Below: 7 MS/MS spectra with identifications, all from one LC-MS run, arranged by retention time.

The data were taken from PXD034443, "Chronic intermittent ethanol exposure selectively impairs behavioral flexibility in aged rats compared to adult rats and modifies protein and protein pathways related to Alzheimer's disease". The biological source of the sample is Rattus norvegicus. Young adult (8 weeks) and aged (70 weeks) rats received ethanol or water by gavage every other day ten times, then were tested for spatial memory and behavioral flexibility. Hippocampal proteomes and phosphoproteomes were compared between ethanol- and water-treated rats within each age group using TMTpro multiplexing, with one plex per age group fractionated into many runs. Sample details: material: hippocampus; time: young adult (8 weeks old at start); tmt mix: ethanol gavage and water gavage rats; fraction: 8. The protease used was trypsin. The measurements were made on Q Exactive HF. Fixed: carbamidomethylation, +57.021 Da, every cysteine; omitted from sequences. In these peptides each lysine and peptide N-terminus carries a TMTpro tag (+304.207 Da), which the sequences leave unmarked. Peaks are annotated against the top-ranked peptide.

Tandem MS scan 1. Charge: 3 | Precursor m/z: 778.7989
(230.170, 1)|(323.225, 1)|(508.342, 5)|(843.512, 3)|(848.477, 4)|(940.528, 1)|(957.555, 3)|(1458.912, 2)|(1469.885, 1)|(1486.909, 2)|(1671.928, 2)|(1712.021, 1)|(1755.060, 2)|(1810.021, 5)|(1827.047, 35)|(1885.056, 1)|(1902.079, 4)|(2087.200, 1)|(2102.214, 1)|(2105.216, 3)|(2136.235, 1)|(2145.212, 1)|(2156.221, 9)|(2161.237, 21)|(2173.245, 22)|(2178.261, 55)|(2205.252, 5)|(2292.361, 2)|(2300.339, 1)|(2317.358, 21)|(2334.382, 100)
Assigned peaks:
* 2334.38 = prec
* 1827.05 = b10
* 1810.02 = b10-NH3
* 508.34 = y2
* 848.48 = y5
* 957.56 = b5
* 843.51 = b4
* 1486.91 = b7
* 1458.91 = a7
* 1469.89 = b7-NH3
* 940.53 = b5-NH3
* 1712.02 = b9
Sequence: RRPENPKPQDGK (90%)
Modified residues: only the fixed ones; Share of listed intensity explained: 51%; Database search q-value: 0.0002

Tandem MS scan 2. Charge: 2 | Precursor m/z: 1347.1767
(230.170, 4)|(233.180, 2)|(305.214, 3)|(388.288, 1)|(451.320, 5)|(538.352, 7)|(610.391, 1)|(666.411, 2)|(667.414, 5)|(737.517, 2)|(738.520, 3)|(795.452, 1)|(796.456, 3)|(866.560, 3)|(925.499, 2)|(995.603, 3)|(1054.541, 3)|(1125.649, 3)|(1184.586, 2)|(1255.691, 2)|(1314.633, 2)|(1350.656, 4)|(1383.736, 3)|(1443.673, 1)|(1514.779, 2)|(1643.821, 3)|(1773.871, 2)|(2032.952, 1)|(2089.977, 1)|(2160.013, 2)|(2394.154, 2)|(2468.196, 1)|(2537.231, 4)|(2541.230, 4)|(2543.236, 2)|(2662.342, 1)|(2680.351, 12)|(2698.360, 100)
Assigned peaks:
* 538.35 = y2
* 451.32 = y1
* 866.56 = b2
* 995.60 = b3
* 305.21 = whole tag
* 666.41 = y4
* 737.52 = b1
* 795.45 = y5
Sequence: KEEEEEEEEEEGASK (90%)
Modified residues: only the fixed ones; Share of listed intensity explained: 13%; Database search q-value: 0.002; Species: Rattus norvegicus

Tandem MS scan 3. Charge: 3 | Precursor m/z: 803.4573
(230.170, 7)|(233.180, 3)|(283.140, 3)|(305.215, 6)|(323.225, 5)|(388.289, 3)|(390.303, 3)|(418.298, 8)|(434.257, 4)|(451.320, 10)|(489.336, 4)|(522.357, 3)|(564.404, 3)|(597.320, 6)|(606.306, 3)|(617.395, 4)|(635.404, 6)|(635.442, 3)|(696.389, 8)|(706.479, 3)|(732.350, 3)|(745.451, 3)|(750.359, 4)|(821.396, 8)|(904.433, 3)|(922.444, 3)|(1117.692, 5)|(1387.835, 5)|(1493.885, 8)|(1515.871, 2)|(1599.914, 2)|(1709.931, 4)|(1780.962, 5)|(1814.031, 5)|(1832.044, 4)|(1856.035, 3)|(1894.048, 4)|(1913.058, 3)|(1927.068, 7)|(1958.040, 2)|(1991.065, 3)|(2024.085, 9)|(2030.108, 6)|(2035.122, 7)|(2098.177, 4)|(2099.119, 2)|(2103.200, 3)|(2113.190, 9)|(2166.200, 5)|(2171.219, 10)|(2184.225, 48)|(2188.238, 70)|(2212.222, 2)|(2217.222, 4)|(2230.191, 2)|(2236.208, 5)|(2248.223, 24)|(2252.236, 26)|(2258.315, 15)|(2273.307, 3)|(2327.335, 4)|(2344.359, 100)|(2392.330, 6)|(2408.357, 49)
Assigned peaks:
* 2408.36 = prec
* 451.32 = y1
* 418.30 = b1
* 1927.07 = y15-CH4SO
* 305.22 = whole tag
* 1780.96 = b14-CH4SO
* 1387.84 = y10
* 1117.69 = y8
* 1894.05 = b15-CH4SO
* 617.40 = b3
* 489.34 = b2
* 1709.93 = b13-CH4SO
* 564.40 = y2
* 390.30 = a1
* 745.45 = b4
* 706.48 = y4
* 635.44 = y3
* 1991.07 = y15
* 1856.04 = y14-CH4SO
* 1599.91 = y12-CH4SO
* 1958.04 = b15
Sequence: LAQQM[Oxidation]ENRPSVQAALK (90%)
Modified residues: oxidation on M5; Share of listed intensity explained: 23%; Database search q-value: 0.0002

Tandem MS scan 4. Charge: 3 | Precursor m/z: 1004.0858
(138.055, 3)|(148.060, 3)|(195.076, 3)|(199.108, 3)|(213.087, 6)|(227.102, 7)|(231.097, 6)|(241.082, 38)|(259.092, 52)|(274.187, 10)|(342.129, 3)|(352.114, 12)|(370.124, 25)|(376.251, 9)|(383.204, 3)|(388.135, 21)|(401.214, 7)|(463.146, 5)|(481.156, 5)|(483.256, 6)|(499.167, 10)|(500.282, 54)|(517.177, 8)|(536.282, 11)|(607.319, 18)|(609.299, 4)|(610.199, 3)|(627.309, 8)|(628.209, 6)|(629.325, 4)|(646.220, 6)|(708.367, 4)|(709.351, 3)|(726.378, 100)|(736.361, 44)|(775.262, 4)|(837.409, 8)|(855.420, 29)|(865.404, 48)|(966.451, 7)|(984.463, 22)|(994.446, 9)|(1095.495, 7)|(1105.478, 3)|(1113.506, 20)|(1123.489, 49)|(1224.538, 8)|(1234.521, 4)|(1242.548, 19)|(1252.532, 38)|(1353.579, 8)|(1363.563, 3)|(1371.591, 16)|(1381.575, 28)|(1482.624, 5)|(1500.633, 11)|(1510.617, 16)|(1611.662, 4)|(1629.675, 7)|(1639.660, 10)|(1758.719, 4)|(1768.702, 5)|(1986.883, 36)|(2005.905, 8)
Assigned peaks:
* 726.38 = y6
* 500.28 = y4
* 259.09 = internal EE
* 1123.49 = b7
* 865.40 = b5
* 736.36 = b4
* 1252.53 = b8
* 241.08 = internal EE-H2O
* 855.42 = y7
* 1381.58 = b9
* 370.12 = internal EEE-H2O
* 984.46 = y8
* 388.14 = internal EEE
* 1113.51 = y9
* 1242.55 = y10
* 607.32 = b3
* 1510.62 = b10
* 1371.59 = y11
* 1500.63 = y12
* 536.28 = b2
* 1639.66 = b11
* 274.19 = y2
* 994.45 = b6
* 376.25 = b1
* 1224.54 = y10-H2O
* 517.18 = internal EEEE
* 837.41 = y7-H2O
* 1353.58 = y11-H2O
* 1095.50 = y9-H2O
* 966.45 = y8-H2O
* 227.10 = internal EP
* 1629.68 = y13
* 483.26 = y4-NH3
* 231.10 = internal EE-CO
* 1482.62 = y12-H2O
* 1768.70 = b12
* 708.37 = y6-H2O
* 1234.52 = b8-H2O
* 609.30 = internal PEPER
* 629.33 = y5
* 1758.72 = y14
* 1611.66 = y13-H2O
* 709.35 = y6-NH3
* 1105.48 = b7-H2O
* 383.20 = internal PER
* 1363.56 = b9-H2O
* 199.11 = internal EP-CO
Sequence: ACAEEEEEEEEEEEEEPEPERV (99%)
Modified residues: only the fixed ones; Share of listed intensity explained: 87%; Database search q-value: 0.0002

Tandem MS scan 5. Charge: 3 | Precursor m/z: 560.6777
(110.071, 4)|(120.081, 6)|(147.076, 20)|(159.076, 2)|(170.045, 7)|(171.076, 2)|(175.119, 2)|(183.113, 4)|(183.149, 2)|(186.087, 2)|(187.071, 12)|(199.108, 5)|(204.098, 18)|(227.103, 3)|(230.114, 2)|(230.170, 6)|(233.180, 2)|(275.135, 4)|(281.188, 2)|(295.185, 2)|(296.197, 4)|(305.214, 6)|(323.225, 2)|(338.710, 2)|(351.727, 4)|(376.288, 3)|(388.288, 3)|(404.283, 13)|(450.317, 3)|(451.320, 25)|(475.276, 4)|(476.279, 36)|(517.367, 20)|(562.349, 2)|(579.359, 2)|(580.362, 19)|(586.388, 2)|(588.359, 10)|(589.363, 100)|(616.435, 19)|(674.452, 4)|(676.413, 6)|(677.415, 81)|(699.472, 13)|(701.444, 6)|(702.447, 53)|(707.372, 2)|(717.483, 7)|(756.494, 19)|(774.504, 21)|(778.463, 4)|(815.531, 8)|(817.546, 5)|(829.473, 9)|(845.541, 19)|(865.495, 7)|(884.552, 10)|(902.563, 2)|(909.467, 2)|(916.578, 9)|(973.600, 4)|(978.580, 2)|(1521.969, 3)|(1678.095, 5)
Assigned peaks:
* 589.36 = b3
* 677.42 = y3
* 702.45 = b4
* 476.28 = b2
* 451.32 = y1
* 580.36 = y2
* 884.55 = b6-H2O
* 815.53 = b5
* 865.50 = y5
* 305.21 = whole tag
* 199.11 = internal TP
* 778.46 = y4
* 674.45 = a4
* 227.10 = internal PE
* 562.35 = y2-H2O
* 978.58 = y6
* 902.56 = b6
Sequence: GNIIISTPEK (99%)
Modified residues: only the fixed ones; Share of listed intensity explained: 54%; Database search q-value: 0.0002; Species: Rattus norvegicus

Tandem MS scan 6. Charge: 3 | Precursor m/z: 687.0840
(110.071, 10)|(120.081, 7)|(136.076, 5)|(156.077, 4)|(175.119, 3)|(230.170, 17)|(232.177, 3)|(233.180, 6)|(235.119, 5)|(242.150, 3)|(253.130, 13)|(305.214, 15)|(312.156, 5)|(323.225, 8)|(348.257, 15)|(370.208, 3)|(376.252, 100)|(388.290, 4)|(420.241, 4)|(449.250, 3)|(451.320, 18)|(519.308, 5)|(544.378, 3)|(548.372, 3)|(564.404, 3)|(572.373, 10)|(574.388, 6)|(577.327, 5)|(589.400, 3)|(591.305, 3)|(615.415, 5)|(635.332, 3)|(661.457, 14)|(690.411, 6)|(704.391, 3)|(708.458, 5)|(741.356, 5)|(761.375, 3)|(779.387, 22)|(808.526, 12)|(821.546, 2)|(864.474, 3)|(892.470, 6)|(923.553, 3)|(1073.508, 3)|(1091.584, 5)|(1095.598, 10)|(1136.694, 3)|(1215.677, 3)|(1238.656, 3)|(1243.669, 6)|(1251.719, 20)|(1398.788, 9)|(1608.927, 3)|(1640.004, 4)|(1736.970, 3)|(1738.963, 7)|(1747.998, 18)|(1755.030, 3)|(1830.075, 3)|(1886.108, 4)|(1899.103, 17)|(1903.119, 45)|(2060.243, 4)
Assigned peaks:
* 1251.72 = b6
* 451.32 = y1
* 305.21 = whole tag
* 661.46 = y3
* 808.53 = y4
* 1398.79 = b7
* 120.08 = imm(F)
* 420.24 = b1
* 1640.00 = y9
* 564.40 = y2
* 923.55 = y5
* 1608.93 = b9
* 1136.69 = b5
* 704.39 = b4
* 591.31 = b3
Sequence: DGNLKDFPIK (99%)
Modified residues: only the fixed ones; Share of listed intensity explained: 22%; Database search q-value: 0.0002; Species: Rattus norvegicus

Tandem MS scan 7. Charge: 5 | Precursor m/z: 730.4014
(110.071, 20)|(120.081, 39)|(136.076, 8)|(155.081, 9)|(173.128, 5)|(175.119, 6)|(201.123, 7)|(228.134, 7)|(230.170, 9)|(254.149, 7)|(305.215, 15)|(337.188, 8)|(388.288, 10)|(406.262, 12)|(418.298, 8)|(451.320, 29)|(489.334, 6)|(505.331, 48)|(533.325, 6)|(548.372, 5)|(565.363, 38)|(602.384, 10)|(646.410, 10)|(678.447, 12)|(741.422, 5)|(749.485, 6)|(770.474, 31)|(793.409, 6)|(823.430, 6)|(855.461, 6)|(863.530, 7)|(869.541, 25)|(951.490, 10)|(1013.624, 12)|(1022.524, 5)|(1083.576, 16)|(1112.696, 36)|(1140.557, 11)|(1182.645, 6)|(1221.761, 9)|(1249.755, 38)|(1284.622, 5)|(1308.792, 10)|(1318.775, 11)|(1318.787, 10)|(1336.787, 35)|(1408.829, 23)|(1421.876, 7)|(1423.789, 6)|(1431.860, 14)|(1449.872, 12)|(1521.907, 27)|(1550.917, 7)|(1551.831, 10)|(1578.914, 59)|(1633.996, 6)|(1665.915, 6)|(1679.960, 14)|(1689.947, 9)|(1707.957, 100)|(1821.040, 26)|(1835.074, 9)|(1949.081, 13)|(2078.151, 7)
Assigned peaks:
* 505.33 = b2
* 120.08 = imm(F)
* 565.36 = y2
* 770.47 = b5
* 451.32 = y1
* 869.54 = b6
* 305.22 = whole tag
* 406.26 = b1
* 678.45 = y3
* 602.38 = b3
* 254.15 = internal VPG
* 863.53 = y5
* 749.49 = y4
Sequence: TVPPAVPGVTFLSGGQSEEEASINLNAINK (90%)
Modified residues: only the fixed ones; Share of listed intensity explained: 28%; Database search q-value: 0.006